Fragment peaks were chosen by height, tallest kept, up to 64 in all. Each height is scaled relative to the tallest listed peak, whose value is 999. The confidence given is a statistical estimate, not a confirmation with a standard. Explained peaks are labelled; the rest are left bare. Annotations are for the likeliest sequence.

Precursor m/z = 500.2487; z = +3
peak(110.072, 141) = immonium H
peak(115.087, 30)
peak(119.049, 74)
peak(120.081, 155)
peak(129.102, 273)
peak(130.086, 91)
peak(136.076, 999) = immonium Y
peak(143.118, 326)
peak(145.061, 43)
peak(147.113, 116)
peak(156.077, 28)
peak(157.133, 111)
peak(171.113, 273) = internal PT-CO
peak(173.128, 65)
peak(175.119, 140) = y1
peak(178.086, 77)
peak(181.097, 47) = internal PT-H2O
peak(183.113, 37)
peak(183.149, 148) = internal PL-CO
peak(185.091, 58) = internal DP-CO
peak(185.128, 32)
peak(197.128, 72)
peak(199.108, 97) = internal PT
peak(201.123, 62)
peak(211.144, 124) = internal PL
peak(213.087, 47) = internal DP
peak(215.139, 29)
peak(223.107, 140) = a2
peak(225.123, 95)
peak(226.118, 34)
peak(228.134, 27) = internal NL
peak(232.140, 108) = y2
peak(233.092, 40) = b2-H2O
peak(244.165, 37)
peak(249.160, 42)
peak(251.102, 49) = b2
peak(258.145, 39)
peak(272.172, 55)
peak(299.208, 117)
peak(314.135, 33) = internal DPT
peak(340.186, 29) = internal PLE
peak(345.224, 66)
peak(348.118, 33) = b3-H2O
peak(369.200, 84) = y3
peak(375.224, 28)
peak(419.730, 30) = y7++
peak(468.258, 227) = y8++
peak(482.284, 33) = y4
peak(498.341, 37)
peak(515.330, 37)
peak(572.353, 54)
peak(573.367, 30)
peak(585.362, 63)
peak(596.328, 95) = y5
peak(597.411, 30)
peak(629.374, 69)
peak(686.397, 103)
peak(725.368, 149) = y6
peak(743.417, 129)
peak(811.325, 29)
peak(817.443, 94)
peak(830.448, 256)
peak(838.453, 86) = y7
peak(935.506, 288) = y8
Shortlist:
  YSDPTPLENLHGR (prob. 99%)
Modified residues: none | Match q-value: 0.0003 | From protein: Protein ZDS1 (ZDS1, P50111) | Location: 99-111 | Protein's organism: Saccharomyces cerevisiae | Measured neutral mass: 1497.724 Da

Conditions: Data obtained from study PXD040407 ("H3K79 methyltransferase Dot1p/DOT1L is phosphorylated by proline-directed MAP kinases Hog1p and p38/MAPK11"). Source species: Saccharomyces cerevisiae. Recorded for this sample: material: purified Dot1p protein (gel band). Proteolysis was carried out with trypsin. The data come from Q Exactive HF.